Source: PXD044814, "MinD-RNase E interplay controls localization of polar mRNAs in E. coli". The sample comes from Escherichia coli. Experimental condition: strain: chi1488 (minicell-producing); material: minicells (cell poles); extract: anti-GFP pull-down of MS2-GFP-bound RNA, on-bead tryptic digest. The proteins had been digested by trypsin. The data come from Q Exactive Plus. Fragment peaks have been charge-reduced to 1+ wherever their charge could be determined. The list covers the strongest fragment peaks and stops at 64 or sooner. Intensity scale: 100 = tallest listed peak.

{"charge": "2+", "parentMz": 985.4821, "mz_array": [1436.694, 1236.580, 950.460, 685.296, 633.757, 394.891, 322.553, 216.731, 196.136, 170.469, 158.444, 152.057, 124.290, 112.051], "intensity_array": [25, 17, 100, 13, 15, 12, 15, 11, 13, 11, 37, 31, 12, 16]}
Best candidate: FTGEVSLTGQPFVM[Oxidation]EPSK 60%; or something else 40%
Labelled peaks: 950.460 [y8], 1236.580 [y11], 1436.694 [y13]